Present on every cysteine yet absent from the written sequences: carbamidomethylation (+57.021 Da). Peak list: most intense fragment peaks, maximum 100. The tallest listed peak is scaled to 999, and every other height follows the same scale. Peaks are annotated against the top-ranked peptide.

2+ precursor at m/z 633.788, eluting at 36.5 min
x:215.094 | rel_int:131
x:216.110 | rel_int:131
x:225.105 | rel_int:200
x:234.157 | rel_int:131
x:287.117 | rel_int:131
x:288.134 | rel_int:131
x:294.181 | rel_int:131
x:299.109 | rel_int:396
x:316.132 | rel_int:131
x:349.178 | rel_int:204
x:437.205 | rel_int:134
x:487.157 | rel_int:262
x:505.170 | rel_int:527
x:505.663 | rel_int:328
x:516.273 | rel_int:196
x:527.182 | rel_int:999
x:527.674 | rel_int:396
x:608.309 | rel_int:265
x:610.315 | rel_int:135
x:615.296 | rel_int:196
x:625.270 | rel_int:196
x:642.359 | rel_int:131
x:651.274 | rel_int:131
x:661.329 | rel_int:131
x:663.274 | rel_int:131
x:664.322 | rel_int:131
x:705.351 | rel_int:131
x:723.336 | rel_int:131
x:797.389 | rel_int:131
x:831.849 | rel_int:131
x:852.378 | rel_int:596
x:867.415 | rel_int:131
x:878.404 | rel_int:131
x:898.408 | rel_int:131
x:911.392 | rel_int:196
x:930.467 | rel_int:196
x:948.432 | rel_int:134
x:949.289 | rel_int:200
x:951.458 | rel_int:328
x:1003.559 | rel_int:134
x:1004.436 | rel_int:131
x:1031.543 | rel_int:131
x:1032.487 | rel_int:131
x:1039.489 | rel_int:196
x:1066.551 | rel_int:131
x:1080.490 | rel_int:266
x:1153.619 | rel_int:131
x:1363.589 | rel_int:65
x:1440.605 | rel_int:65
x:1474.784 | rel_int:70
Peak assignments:
| m/z | ion |
|---|---|
| 349.178 | y3 |
| 608.309 | y5 |
| 723.336 | y6 |
| 852.378 | y7 |
| 951.458 | y8 |
| 1080.490 | y9 |
| 316.132 | b2 |
| 288.134 | a2 |
| 625.270 | p-NH3^2 |
Top hit: WEVEDMKDSK 0.99
PTMs: none | Intensity explained: 22% | Backbone bonds with an ion: 6 of 9 | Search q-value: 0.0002 | Residues the ladder does not order: M6-K7, D8-K10

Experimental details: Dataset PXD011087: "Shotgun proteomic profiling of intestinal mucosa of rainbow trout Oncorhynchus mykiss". Biological source: Oncorhynchus mykiss. Sample conditions: material: posterior intestinal mucosa; treatment: Yersinia ruckeri biotype 2 (A7959-11) bath exposure; time: 3 days post exposure; extract: FASP tryptic digest. Proteolytic enzyme: trypsin. MS/MS acquired on TripleTOF 5600.